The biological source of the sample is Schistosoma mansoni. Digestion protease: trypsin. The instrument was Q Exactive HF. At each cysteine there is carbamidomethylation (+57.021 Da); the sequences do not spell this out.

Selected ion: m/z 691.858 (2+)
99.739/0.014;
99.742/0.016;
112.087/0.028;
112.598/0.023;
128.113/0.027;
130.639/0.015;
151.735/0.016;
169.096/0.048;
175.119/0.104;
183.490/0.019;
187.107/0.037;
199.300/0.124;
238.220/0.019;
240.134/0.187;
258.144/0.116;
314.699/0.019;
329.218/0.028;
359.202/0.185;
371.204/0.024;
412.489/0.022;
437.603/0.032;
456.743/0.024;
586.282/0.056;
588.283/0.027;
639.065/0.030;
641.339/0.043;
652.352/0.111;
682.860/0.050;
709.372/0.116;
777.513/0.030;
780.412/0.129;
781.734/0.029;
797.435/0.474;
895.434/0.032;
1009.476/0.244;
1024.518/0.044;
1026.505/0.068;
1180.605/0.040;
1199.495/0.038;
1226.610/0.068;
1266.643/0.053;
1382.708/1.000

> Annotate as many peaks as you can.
[(175.12, "y1 +R"), (359.20, "y3 +PS"), (797.44, "y8"), (1026.51, "y10 +ND"), (187.11, "b2 +VS"), (258.14, "b3 +A"), (586.28, "b6 +VND"), (1024.52, "b11"), (652.35, "y6-NH3"), (709.37, "y7-NH3"), (780.41, "y8-NH3"), (895.43, "y9-NH3"), (1009.48, "y10-NH3"), (169.10, "b2-H2O"), (240.13, "b3-H2O"), (682.86, "parent-H2O++"), (1382.71, "parent"), (112.09, "imm(R-NH3)")]

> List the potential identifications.
VSAVNDAGPGRPSR (very high)

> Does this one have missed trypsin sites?
There are none.